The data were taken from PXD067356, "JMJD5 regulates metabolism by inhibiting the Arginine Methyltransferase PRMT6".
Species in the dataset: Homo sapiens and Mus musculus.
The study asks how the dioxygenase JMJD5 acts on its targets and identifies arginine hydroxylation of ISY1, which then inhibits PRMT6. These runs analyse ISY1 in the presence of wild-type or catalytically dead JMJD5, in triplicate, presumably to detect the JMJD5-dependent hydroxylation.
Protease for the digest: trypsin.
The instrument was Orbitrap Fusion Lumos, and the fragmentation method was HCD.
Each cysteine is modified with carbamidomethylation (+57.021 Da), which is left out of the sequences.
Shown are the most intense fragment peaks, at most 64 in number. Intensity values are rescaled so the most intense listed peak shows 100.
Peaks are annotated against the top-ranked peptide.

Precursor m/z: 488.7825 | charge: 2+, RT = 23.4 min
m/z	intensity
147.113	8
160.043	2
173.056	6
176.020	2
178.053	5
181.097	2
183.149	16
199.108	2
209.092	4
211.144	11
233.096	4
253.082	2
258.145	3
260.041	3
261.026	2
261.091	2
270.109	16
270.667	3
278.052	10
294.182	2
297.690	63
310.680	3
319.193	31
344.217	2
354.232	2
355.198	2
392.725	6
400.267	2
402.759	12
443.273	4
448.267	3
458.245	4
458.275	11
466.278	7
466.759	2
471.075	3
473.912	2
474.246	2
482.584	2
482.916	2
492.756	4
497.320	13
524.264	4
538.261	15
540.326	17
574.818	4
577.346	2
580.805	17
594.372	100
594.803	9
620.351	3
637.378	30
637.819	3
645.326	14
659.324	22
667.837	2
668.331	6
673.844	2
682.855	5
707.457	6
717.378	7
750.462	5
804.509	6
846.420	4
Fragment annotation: y(1) at 147.113; b(1) at 173.056; int(PL-CO) at 183.149; int(PL) at 211.144; b(2) at 270.109; y(5)++ at 297.690; y(6)++ at 354.232; a(3) at 355.198; y(3) at 400.267; y(7)++ at 402.759; int(PPPR) at 448.267; y(4) at 497.320; y(5)-NH3 at 577.346; y(5) at 594.372; y(6) at 707.457; y(7) at 804.509
Putative IDs:
#1 [+43.0058]-EPLPPPRK, 90%
Modified residues: carbamylation on the N-terminus; Chemical formula: C44H73N13O12; Calculated mass: 975.5502 Da; Mass error: +0.3 ppm; Share of listed intensity explained: 47%; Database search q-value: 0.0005; Neutral mass: 975.550 Da